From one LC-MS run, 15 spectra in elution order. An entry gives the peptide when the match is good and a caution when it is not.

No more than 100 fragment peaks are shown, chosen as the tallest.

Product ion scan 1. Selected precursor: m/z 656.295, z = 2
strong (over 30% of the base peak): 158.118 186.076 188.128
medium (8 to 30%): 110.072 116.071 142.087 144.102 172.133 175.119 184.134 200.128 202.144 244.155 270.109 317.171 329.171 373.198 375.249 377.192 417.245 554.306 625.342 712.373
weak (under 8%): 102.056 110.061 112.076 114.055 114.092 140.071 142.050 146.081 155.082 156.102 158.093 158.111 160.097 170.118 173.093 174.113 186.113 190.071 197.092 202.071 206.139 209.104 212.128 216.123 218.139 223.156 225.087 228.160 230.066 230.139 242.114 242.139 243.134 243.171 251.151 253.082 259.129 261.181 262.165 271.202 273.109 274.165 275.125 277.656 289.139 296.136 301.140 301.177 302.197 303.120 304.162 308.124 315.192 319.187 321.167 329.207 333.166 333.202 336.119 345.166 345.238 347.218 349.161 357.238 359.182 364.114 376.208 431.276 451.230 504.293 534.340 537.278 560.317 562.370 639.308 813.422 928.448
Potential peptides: unidentified

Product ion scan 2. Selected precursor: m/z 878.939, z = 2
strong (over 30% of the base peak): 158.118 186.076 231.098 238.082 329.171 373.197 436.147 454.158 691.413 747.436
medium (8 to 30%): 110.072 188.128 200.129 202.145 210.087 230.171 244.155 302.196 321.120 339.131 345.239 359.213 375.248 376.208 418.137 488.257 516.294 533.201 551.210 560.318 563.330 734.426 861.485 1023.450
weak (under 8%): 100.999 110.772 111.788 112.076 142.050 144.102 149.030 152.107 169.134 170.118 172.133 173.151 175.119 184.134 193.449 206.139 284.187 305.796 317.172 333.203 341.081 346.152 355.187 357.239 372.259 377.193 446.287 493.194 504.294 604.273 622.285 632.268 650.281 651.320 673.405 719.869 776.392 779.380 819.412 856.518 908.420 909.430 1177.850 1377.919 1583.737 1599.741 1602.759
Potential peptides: {"(+229.16)-EEYQEDGK(+229.16)EAT": 0.65}
Explained peaks: 230.171 tag ion, 359.213 b1, 488.257 b2, 734.426 y5, 1023.450 b6, 779.380 b4, 819.412 b10^2, 908.420 b5, 651.320 b3

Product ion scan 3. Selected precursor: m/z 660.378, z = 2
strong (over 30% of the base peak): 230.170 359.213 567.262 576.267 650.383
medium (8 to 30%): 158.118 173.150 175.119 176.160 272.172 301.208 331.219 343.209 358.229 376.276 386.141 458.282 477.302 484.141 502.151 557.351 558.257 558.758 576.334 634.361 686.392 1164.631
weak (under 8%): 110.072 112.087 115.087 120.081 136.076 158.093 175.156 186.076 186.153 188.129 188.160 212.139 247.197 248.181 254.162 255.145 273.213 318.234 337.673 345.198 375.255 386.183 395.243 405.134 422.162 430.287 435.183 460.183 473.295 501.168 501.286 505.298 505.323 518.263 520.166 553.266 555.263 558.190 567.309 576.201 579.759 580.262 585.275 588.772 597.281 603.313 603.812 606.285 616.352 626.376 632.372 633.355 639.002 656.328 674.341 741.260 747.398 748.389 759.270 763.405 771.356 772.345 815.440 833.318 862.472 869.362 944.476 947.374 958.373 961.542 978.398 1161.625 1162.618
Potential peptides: {"(+229.16)-EVVEEEK(+229.16)": 0.99}
Explained peaks: 230.170 tag ion, 359.213 b1, 458.282 b2, 376.276 y1, 331.219 a1, 634.361 y3, 686.392 b4, 557.351 b3, 430.287 a2, 815.440 b5, 862.472 y5, 763.405 y4, 505.323 y2, 961.542 y6, 944.476 b6, 616.352 y3-H2O

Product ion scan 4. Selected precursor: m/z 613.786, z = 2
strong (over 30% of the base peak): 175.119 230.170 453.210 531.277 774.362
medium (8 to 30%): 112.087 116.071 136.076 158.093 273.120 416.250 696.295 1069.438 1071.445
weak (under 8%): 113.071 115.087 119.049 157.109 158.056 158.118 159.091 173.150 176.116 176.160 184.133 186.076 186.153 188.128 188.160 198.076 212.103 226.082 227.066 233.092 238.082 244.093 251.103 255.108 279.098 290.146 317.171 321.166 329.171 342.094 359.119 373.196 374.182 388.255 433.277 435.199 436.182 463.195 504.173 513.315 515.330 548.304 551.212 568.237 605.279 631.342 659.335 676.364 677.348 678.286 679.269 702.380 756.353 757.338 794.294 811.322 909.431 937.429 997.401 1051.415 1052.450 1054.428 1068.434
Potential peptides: {"(+229.16)-WDQDYDR": 0.99}
Explained peaks: 175.119 y1, 453.210 y3, 230.170 tag ion, 531.277 b2, 774.362 b4, 136.076 immonium Y, 158.093 y1-NH3, 696.295 y5, 416.250 b1, 112.087 immonium R-NH3, 273.120 y2-NH3, 388.255 a1, 659.335 b3, 1052.450 b6, 679.269 y5-NH3, 279.098 internal-DY, 436.182 y3-NH3, 251.103 internal-DY-CO, 811.322 y6, 157.109 y1-H2O, 678.286 y5-H2O, 244.093 internal-DQ, 290.146 y2, 159.091 immonium W, 631.342 a3, 359.119 internal-DQD, 551.212 y4-NH3, 568.237 y4, 937.429 b5, 909.431 a5, 757.338 b4-NH3, 794.294 y6-NH3, 605.279 parent-NH3^2, 756.353 b4-H2O, 435.199 y3-H2O

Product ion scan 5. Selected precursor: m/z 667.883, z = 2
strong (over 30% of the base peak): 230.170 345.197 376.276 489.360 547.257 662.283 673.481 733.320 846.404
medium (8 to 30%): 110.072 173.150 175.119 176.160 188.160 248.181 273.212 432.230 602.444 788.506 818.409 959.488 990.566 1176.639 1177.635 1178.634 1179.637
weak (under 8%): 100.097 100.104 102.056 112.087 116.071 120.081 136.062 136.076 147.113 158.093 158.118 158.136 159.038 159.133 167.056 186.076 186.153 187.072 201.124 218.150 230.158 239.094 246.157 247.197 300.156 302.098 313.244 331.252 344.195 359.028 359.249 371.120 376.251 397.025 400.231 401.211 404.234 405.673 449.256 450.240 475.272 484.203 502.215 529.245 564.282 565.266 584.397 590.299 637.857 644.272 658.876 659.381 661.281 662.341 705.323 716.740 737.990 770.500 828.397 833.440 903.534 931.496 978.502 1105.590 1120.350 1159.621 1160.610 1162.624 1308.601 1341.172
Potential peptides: {"(+229.16)-DSDDALLK(+229.16)": 0.99}
Explained peaks: 230.170 tag ion, 662.283 b4, 376.276 y1, 547.257 b3, 673.481 y4, 846.404 b6, 489.360 y2, 733.320 b5, 345.197 b1, 788.506 y5, 959.488 b7, 602.444 y3, 818.409 a6, 990.566 y7, 432.230 b2, 404.234 a2, 659.381 parent-H2O^2 isotope, 658.876 parent-H2O^2, 644.272 b4-H2O, 903.534 y6, 828.397 b6-H2O, 705.323 a5, 300.156 internal-DAL, 931.496 a7, 187.072 internal-DA, 302.098 internal-DDA, 359.249 y1-NH3, 770.500 y5-H2O, 529.245 b3-H2O

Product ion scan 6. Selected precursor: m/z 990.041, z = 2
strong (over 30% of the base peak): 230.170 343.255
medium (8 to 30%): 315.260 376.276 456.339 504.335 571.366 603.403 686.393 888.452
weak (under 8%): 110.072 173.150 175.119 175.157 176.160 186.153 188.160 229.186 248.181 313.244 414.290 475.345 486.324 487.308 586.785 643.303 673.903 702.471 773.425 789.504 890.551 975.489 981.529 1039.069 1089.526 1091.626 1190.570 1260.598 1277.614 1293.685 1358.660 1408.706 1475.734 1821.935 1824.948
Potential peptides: {"(+229.16)-ILDDSDSNTSVVQK(+229.16)": 0.99}
Explained peaks: 230.170 tag ion, 343.255 b1, 376.276 y1, 571.366 b3, 686.393 b4, 504.335 y2, 315.260 a1, 603.403 y3, 888.452 b6, 456.339 b2, 487.308 y2-NH3, 702.471 y4, 1091.626 y8, 1293.685 y10, 789.504 y5, 981.529 parent-NH3^2, 486.324 y2-H2O, 975.489 b7, 773.425 b5, 890.551 y6, 1408.706 y11, 1358.660 b11-H2O, 1089.526 b8, 1190.570 b9, 1277.614 b10, 1475.734 b12

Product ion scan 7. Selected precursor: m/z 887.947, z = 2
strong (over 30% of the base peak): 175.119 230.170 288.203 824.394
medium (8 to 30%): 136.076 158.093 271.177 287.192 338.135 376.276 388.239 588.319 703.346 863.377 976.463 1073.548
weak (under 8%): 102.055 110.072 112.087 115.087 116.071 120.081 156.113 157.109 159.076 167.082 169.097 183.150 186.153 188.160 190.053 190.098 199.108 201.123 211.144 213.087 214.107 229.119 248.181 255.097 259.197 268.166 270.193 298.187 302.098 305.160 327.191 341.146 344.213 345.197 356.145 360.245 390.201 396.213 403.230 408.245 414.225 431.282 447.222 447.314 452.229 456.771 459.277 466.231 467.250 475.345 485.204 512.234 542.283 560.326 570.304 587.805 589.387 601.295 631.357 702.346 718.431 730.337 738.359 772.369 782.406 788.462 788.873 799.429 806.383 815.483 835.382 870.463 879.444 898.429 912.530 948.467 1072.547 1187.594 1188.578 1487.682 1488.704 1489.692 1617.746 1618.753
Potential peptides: {"(+229.16)-GTAEDC(+57.02)LPIGEDLR": 0.99}
Explained peaks: 288.203 y2, 175.119 y1, 230.170 tag ion, 703.346 b5, 863.377 b6, 976.463 b7, 588.319 b4, 158.093 y1-NH3, 271.177 y2-NH3, 388.239 b2, 287.192 b1, 799.429 y7, 183.150 internal-LP-CO, 570.304 b4-H2O, 1072.547 y9, 459.277 b3, 948.467 a7, 835.382 a6, 360.245 a2, 112.087 immonium R-NH3, 1487.682 b12, 403.230 y3, 201.123 internal-DL-CO, 157.109 y1-H2O, 302.098 internal-GED, 102.055 immonium E, 1488.704 y13, 560.326 a4, 512.234 internal-PIGED, 211.144 internal-LP, 782.406 y7-NH3, 431.282 a3, 259.197 a1, 268.166 internal-PIG, 229.119 internal-DL, 270.193 y2-H2O

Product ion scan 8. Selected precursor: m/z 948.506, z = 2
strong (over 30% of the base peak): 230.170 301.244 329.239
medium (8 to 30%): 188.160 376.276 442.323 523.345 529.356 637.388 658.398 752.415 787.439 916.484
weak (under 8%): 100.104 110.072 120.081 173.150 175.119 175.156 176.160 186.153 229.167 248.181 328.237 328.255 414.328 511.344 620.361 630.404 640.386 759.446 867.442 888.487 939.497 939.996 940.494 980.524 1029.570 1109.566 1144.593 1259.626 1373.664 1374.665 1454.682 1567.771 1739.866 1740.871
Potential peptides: {"(+229.16)-VLSEEEIDDNFK(+229.16)": 0.99}
Explained peaks: 230.170 tag ion, 329.239 b1, 301.244 a1, 637.388 y3, 376.276 y1, 442.323 b2, 752.415 y4, 916.484 b6, 523.345 y2, 529.356 b3, 658.398 b4, 787.439 b5, 1259.626 b9, 867.442 y5, 1144.593 b8, 940.494 parent-NH3^2 isotope, 888.487 a6, 1029.570 b7, 1454.682 y10, 980.524 y6, 939.996 parent-NH3^2, 1567.771 y11, 414.328 a2, 511.344 b3-H2O, 630.404 a4, 1109.566 y7, 620.361 y3-NH3, 759.446 a5, 939.497 parent-H2O^2, 1374.665 b10 isotope, 1373.664 b10, 120.081 immonium F, 640.386 b4-H2O

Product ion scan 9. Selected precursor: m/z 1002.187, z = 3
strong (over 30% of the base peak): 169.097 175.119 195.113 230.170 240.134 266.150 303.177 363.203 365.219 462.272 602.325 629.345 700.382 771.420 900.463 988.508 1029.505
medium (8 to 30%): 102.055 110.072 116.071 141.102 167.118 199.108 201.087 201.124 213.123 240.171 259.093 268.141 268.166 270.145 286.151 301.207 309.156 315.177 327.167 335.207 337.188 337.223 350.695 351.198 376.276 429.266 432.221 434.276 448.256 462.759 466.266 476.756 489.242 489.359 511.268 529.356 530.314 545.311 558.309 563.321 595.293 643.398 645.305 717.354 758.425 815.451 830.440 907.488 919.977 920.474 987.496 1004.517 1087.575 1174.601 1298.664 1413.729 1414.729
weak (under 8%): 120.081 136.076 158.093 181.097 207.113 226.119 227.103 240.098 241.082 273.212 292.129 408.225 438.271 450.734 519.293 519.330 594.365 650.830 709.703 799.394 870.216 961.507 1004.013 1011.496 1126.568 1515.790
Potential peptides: {"(+229.16)-AQEAAAEEPPPAVTPAASVSALDLGEQR": 0.99}
Explained peaks: 1029.505 b8, 700.382 b5, 169.097 internal-PA, 363.203 internal-PPPA, 602.325 y5, 230.170 tag ion, 629.345 b4, 771.420 b6, 900.463 b7, 303.177 y2, 266.150 internal-PPA, 175.119 y1, 462.272 internal-PPPAV, 365.219 internal-PPAV, 240.134 internal-PAA, 988.508 y9, 195.113 internal-PP, 558.309 b3, 489.242 y4, 141.102 internal-PA-CO, 429.266 b2, 717.354 y6, 1414.729 y14 isotope, 301.207 b1, 201.087 internal-EA, 563.321 internal-PPPAVT, 268.166 internal-PAV, 432.221 y3, 466.266 internal-PPAVT, 167.118 internal-PP-CO, 327.167 internal-PAAS, 830.440 y7, 1413.729 y14, 199.108 internal-TP, 286.151 y2-NH3, 1174.601 y11, 530.314 a3, 201.124 internal-VT, 259.093 internal-EE, 270.145 internal-TPA, 102.055 immonium E, 1298.664 y13-H2O, 1087.575 y10, 227.103 internal-EP, 241.082 internal-EE-H2O, 158.093 y1-NH3, 1126.568 b9, 1011.496 b8-H2O, 273.212 a1, 181.097 internal-TP-H2O

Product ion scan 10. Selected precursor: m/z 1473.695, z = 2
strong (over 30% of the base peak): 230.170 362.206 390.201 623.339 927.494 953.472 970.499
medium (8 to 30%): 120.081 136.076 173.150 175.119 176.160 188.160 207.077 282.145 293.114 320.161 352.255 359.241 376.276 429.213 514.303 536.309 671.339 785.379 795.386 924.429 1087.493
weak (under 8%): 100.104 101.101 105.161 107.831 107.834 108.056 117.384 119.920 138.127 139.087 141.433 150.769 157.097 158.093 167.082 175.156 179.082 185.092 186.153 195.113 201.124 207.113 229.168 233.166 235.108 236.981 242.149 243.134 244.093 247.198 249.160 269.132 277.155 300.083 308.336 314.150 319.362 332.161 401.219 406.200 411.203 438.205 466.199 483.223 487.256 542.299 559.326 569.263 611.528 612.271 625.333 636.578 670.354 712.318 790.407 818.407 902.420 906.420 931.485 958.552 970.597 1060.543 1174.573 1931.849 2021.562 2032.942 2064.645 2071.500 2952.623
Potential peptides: {"(+229.16)-C(+57.02)PPSFLQDIESQEVYEGDSC(+57.02)K(+229.16)": 0.99}
Explained peaks: 230.170 tag ion, 362.206 a1, 390.201 b1, 623.339 y3, 136.076 immonium Y, 376.276 y1, 795.386 y5, 120.081 immonium F, 924.429 y6, 536.309 y2, 671.339 b4, 429.213 internal-PPSF, 1087.493 y7, 282.145 internal-PPS, 314.150 internal-PSF-H2O, 790.407 a5, 1174.573 b8, 818.407 b5, 670.354 internal-PPSFLQ, 487.256 b2, 931.485 b6, 542.299 internal-PPSFL, 332.161 internal-PSF, 906.420 y6-H2O

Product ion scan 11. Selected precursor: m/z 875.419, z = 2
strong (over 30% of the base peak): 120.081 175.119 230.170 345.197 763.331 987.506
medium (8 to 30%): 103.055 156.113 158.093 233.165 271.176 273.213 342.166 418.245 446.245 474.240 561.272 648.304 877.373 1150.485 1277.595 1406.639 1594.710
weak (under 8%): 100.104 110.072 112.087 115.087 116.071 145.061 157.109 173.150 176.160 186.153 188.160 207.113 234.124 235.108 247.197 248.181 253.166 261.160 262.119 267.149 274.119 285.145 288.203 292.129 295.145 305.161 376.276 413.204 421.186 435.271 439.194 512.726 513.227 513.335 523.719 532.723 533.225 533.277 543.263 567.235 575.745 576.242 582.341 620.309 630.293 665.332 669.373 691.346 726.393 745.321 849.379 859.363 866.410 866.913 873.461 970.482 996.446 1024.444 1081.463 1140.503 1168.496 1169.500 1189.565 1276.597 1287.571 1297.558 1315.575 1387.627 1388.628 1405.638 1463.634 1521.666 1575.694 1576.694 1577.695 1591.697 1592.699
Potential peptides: {"(+229.16)-DESSDNFGSFFLR": 0.99}
Explained peaks: 120.081 immonium F, 345.197 b1, 175.119 y1, 763.331 b5, 987.506 y8, 230.170 tag ion, 877.373 b6, 474.240 b2, 446.245 a2, 271.176 y2-NH3, 561.272 b3, 158.093 y1-NH3, 1406.639 y12 isotope, 648.304 b4, 1150.485 b9-H2O, 233.165 internal-FL-CO, 418.245 y3-NH3, 1277.595 y11 isotope, 1024.444 b7, 1405.638 y12, 274.119 internal-FGS-H2O, 866.913 parent-NH3^2, 1169.500 b9 isotope, 970.482 y8-NH3, 873.461 y7, 288.203 y2, 1081.463 b8, 112.087 immonium R-NH3, 533.277 a3, 1276.597 y11, 267.149 internal-FF-CO, 1168.496 b9, 996.446 a7, 726.393 y6, 261.160 internal-FL, 435.271 y3, 620.309 a4, 866.410 parent-H2O^2, 207.113 internal-SF-CO, 630.293 b4-H2O, 295.145 internal-FF, 235.108 internal-SF, 582.341 y4, 1315.575 b10, 292.129 internal-FGS, 157.109 y1-H2O, 1140.503 a9, 543.263 b3-H2O, 262.119 internal-NF, 1189.565 y10, 669.373 y5, 1297.558 b10-H2O, 1287.571 a10, 745.321 b5-H2O, 145.061 internal-GS, 849.379 a6, 234.124 internal-NF-CO, 859.363 b6-H2O, 1387.627 y12-H2O

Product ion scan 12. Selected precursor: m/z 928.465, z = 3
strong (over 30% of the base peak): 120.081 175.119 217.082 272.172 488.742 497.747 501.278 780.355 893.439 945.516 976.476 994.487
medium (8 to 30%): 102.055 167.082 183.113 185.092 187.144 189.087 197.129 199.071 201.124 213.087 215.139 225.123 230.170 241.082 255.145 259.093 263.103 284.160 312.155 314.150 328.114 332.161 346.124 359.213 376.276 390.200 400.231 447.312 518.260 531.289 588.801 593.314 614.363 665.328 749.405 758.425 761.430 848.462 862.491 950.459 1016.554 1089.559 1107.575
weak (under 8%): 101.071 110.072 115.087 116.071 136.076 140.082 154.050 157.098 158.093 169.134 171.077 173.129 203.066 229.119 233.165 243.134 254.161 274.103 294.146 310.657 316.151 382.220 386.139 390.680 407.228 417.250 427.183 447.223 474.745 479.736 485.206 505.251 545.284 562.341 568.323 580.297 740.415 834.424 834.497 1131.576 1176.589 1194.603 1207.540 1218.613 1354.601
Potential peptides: {"(+229.16)-C(+57.02)QFDLTLSEELSDAPSFITQPR": 0.99}
Explained peaks: 272.172 y2, 780.355 b4, 945.516 y8, 175.119 y1, 120.081 immonium F, 893.439 b5, 976.476 b6-H2O, 994.487 b6, 217.082 internal-SE, 501.278 y4, 346.124 internal-SEE, 518.260 b2, 230.170 tag ion, 255.145 y2-NH3, 201.124 internal-LS, 189.087 internal-SE-CO, 665.328 b3, 197.129 internal-LT-H2O, 241.082 internal-EE-H2O, 259.093 internal-EE, 614.363 y5, 167.082 internal-PS-H2O, 314.150 internal-PSF-H2O, 1016.554 y9, 400.231 y3, 199.071 internal-SE-H2O, 185.092 internal-PS, 390.200 b1, 332.161 internal-PSF, 183.113 internal-LS-H2O, 102.055 immonium E, 225.123 internal-EL-H2O, 1107.575 b7, 848.462 y7, 328.114 internal-SEE-H2O, 761.430 y6, 215.139 internal-LT, 1089.559 b7-H2O, 263.103 internal-FD, 187.144 internal-LT-CO, 157.098 internal-PS-CO, 1218.613 y11, 316.151 internal-LSD, 254.161 y2-H2O, 158.093 y1-NH3, 229.119 internal-DL, 382.220 y3-H2O, 101.071 immonium Q, 1176.589 b8-H2O, 243.134 internal-EL, 1194.603 b8, 173.129 internal-LS-CO, 203.066 internal-SD, 1131.576 y10, 274.103 internal-SDA

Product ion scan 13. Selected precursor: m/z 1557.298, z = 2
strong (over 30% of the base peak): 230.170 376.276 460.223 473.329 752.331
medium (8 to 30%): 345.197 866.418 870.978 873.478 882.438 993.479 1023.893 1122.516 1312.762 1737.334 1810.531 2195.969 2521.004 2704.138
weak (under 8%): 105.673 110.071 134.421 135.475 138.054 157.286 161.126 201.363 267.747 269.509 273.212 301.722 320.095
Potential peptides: {"(+229.16)-DDYELQEVIGSGATAVVQAAYC(+57.02)APK(+229.16)": 0.90}
Explained peaks: 473.329 y2, 230.170 tag ion, 460.223 b2, 752.331 b4, 376.276 y1, 345.197 b1, 1122.516 b7, 993.479 b6

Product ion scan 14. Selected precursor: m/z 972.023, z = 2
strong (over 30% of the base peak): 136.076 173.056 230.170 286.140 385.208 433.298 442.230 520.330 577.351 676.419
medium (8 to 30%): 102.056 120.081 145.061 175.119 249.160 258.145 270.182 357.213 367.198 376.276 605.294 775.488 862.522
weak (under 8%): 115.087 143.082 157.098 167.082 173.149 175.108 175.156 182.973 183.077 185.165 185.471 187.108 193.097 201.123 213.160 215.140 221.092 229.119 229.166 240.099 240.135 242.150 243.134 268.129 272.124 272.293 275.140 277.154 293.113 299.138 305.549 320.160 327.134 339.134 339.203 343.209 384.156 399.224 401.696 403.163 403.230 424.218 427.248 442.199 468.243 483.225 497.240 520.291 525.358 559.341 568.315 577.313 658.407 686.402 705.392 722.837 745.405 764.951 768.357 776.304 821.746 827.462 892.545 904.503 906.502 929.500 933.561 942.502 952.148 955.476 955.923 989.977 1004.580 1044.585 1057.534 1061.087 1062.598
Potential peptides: not identified

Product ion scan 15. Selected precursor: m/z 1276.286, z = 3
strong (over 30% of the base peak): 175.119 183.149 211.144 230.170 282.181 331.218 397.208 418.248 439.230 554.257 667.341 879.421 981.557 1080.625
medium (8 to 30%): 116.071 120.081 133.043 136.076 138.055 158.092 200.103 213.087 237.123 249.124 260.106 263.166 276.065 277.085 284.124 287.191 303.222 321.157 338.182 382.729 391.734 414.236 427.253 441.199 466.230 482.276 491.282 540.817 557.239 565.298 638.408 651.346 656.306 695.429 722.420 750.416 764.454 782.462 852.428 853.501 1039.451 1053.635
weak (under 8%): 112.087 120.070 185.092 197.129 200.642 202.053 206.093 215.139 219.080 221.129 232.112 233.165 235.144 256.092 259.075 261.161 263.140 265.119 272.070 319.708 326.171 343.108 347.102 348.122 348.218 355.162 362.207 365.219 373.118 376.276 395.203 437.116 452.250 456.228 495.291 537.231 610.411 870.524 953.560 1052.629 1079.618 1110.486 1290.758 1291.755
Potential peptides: {"(+229.16)-TPPLGSAQVPLADC(+57.02)VLTFLAM(+15.99)EC(+57.02)AC(+57.02)PDIDTYR": 0.99}
Explained peaks: 1080.625 b9, 439.230 y3, 175.119 y1, 554.257 y4, 879.421 y7, 397.208 internal-PLAD, 981.557 b8, 331.218 b1, 667.341 y5, 183.149 internal-PL-CO, 211.144 internal-PL, 230.170 tag ion, 282.181 internal-PLA, 338.182 y2, 120.081 immonium F, 136.076 immonium Y, 638.408 b4, 853.501 b7, 782.462 b6, 695.429 b5, 158.092 y1-NH3, 213.087 internal-PD, 557.239 internal-PLADC(+57.02), 1039.451 y8, 237.123 internal-TY-CO, 321.157 y2-NH3, 764.454 b6-H2O, 303.222 a1, 133.043 immonium C(cam), 277.085 internal-M(+15.99)E, 260.106 internal-C(+57.02)V, 249.124 internal-TF, 200.103 internal-AQ, 1053.635 a9 isotope, 441.199 internal-PDID, 656.306 internal-PLADC(+57.02)V, 276.065 internal-DC(+57.02), 232.112 internal-C(+57.02)V-CO, 1052.629 a9, 953.560 a8, 221.129 internal-TF-CO, 259.075 internal-M(+15.99)E-H2O, 347.102 internal-ADC(+57.02), 373.118 internal-C(+57.02)PD, 219.080 internal-AM(+15.99), 1110.486 y9, 348.122 internal-AM(+15.99)E, 233.165 internal-FL-CO, 437.116 internal-M(+15.99)EC(+57.02), 112.087 immonium R-NH3, 197.129 internal-VP, 365.219 internal-PPLG, 185.092 internal-PD-CO, 610.411 a4, 362.207 internal-LTF, 452.250 internal-PPLGS, 326.171 internal-PDI, 1291.755 b11 isotope, 261.161 internal-FL, 537.231 y4-NH3, 265.119 internal-TY, 215.139 internal-LT, 1290.758 b11

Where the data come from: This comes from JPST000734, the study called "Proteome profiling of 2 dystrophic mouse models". This sample is of Mus musculus origin. The sample: strain: C57BL/6 background; material: tibialis anterior muscle; health: mixed: healthy and Duchenne muscular dystrophy models; time: 80 weeks of age; multiplexed genotypes: wild type, mdx, mdx52 (3 mice each); fraction: IEF fraction 09. For digestion, trypsin was used. Acquired on Q Exactive with HCD.